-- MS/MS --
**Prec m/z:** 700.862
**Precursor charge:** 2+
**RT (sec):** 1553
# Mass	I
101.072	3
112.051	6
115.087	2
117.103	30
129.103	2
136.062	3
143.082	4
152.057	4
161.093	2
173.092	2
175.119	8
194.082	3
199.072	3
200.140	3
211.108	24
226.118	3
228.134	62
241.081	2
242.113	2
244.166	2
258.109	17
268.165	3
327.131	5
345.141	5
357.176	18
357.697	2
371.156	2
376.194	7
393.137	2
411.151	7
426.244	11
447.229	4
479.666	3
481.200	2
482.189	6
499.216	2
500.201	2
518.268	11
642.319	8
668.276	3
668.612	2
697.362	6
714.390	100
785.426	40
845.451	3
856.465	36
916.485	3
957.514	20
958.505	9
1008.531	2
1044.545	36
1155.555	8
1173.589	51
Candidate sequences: {"VQESTAAPVAASNR": "very high, 99%"}
Modifications: none | Formula: C57H97N19O22 | Calculated monoisotopic mass: 1399.7056 Da | Intensity explained: 79% | Residues the ladder does not order: V1-Q2, P8-V9, S12-N13
Fragment matches:
m/z 101.072: immonium Q
m/z 115.087: internal AA-CO
m/z 143.082: internal AA
m/z 173.092: internal TA
m/z 175.119: y1
m/z 200.140: a2
m/z 211.108: b2-NH3
m/z 228.134: b2
m/z 258.109: internal QE
m/z 268.165: internal APV
m/z 327.131: internal QES-H2O
m/z 345.141: internal QES
m/z 357.176: b3
m/z 357.697: y7²⁺
m/z 376.194: y3
m/z 447.229: y4
m/z 518.268: y5
m/z 642.319: y13-H2O²⁺
m/z 697.362: y7-NH3
m/z 714.390: y7
m/z 785.426: y8
m/z 856.465: y9
m/z 957.514: y10
m/z 1044.545: y11
m/z 1173.589: y12

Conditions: Taxonomy: Drosophila melanogaster. Digestion protease: trypsin. Fragmentation was carried out by HCD, with Q Exactive as the instrument.